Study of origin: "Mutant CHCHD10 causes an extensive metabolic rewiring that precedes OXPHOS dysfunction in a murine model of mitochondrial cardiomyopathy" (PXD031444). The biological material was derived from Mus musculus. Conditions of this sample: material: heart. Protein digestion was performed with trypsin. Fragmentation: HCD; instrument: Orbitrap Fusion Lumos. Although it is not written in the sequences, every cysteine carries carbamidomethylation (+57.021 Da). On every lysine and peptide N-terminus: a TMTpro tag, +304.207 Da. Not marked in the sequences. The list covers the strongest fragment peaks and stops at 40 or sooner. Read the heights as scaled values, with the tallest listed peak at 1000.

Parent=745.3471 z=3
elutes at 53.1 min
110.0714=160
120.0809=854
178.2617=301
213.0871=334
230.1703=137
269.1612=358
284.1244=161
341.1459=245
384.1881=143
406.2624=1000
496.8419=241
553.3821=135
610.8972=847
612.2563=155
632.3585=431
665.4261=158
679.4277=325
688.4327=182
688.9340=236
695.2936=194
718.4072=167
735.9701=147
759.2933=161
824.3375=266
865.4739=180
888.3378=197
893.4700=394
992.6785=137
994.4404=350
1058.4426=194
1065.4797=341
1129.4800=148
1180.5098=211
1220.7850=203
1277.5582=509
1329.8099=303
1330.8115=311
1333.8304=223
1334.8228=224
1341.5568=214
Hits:
* TPENFPDAGLEM(ox)NYCR (near certain)
Modifications: oxidation on M12 | Elemental formula: C89[13C]7H145N23[15N]2O32S2 | Monoisotopic mass: 2233.0104 Da | Mass error: +4.0 ppm | Protein: Plasminogen (Plg, P20918) | Neutral mass: 2233.019 Da | Order taken from the database: P2-E3, N4-F5, P6-D7, G9-L10, N13-R16
Peaks accounted for: 120.08 is imm F, 284.12 is PDA internal, 341.15 is PEN internal, 406.26 is b1+, 612.26 is y4+, 632.36 is b3+, 695.29 is y5-CH4SO+, 759.29 is y5+, 824.34 is y6-CH4SO+, 865.47 is a5+, 888.34 is y6+, 893.47 is b5+, 994.44 is y8-CH4SO+, 1058.44 is y8+, 1065.48 is y9-CH4SO+, 1129.48 is y9+, 1180.51 is y10-CH4SO+, 1277.56 is y11-CH4SO+, 1341.56 is y11+